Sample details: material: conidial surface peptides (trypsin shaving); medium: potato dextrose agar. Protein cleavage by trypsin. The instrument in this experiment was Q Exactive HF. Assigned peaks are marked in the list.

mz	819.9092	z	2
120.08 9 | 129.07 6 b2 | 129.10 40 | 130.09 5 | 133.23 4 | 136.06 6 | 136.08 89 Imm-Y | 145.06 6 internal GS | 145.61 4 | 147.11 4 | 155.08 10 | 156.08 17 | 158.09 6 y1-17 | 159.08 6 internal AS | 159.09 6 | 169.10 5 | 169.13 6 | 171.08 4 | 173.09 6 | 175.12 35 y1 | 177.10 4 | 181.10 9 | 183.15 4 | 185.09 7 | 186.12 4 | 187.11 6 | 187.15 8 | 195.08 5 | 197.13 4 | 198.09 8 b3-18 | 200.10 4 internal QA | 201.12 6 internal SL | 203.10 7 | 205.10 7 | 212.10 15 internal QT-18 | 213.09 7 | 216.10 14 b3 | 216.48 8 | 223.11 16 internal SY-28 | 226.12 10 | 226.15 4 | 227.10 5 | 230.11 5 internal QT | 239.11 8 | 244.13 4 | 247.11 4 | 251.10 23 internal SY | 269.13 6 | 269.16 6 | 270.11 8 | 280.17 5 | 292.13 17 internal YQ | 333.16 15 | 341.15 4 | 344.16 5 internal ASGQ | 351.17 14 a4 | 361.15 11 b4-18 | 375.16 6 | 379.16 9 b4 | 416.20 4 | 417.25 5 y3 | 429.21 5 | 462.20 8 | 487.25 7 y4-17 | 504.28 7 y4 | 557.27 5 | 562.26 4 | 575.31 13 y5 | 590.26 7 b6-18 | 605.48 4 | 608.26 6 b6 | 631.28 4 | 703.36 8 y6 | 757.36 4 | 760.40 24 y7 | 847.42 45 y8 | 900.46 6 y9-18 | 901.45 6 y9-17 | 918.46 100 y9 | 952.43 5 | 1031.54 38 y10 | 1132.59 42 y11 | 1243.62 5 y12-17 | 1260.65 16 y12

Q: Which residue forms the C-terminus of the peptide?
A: Arginine, symbol R.

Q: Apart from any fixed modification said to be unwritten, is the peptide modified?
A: Negative.

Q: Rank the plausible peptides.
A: AGSYQTIASGQASLER - high

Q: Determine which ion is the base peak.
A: The peak at m/z 918.46 belongs to y9, i.e. the last 9 residues (ASGQASLER), charge 1+.

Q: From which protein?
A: Mso1 N-terminal domain-containing protein (Aud_004980, A0A8H3NZF2, Aspergillus udagawae), residues 178 to 193 (other genes whose proteins hold it: 4).